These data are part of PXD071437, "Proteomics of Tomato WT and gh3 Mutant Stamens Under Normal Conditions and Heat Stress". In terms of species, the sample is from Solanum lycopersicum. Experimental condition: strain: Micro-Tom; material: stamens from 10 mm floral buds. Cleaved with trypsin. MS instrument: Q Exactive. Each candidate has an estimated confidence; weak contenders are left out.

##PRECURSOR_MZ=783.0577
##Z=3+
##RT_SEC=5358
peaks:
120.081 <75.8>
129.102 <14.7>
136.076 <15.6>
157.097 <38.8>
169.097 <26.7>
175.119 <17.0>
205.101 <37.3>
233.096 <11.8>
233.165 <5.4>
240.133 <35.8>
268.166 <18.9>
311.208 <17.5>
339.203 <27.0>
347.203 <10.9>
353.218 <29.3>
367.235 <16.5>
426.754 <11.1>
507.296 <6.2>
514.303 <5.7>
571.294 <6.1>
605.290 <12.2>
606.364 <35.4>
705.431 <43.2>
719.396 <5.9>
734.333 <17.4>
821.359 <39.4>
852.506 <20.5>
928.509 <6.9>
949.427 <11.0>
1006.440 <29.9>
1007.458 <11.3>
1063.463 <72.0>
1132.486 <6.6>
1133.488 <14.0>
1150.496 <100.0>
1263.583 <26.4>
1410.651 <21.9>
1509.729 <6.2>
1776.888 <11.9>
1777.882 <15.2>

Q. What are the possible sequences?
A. TMPAAVPAVVFLSGGQSEEEATR
Reliability: secure

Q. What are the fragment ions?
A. immonium F at 120.08 | PA internal at 169.10 | y1 at 175.12 | a2 at 205.10 | b2 at 233.10 | PAA internal at 240.13 | AVP internal at 268.17 | PAAV internal at 339.20 | y3 at 347.20 | VPAV internal at 367.24 | PAAVPA internal at 507.30 | PAVVF internal at 514.30 | b6 at 571.29 | y5 at 605.29 | y6 at 734.33 | y7 at 821.36 | y8 at 949.43 | y9 at 1006.44 | y10 at 1063.46 | y11-H2O at 1132.49 | y11-NH3 at 1133.49 | y11 at 1150.50 | y12 at 1263.58 | y13 at 1410.65 | y14 at 1509.73 | y17 at 1776.89 | y17 M+1 at 1777.88

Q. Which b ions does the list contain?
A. b2 and b6.

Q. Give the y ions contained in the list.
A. y1, y3, y5, y6, y7, y8, y9, y10, y11, y12, y13, y14 and y17.